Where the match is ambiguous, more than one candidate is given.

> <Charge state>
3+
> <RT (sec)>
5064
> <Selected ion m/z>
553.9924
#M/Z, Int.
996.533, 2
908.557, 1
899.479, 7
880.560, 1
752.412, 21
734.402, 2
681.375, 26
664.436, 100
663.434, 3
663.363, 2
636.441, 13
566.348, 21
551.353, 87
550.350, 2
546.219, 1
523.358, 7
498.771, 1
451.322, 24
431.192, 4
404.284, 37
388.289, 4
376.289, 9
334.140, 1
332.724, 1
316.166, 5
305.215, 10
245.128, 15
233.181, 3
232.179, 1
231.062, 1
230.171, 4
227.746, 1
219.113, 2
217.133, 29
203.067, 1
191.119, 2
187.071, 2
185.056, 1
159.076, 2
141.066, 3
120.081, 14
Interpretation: (+304.21)-VFLPFADDK(+304.21)
Conf.: near certain, 99%
Formula: C67[13C]14H124N12[15N]4O20; Calculated monoisotopic mass: 1658.9529 Da; Precursor mass error: +1.5 ppm; Share of listed intensity explained: 95%; Cleavages seen: 8 of 8; Taxon: Homo sapiens; Order not fixed by the main ion series: none
Peak identities: immonium F 120.081 | int(AD-CO) 159.076 | int(AD) 187.071 | int(FA-CO) 191.119 | int(DD-CO) 203.067 | int(PF-CO) 217.133 | int(FA) 219.113 | int(DD) 231.062 | int(PF) 245.128 | tag ion 305.215 | int(PFA) 316.166 | int(FAD) 334.140 | a(1) 376.289 | b(1) 404.284 | int(PFAD) 431.192 | y(1) 451.322 | y(6)++ 498.771 | a(2) 523.358 | int(PFADD) 546.219 | b(2) 551.353 | y(2) 566.348 | a(3) 636.441 | y(3)-H2O 663.363 | b(3) 664.436 | y(3) 681.375 | y(4)-H2O 734.402 | y(4) 752.412 | a(5) 880.560 | y(5) 899.479 | b(5) 908.557 | y(6) 996.533

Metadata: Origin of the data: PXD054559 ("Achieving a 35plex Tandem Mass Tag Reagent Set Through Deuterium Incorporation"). Species sampled: Homo sapiens. Experimental condition: material: cells. The proteins underwent trypsin digestion. Fragmentation mode: HCD.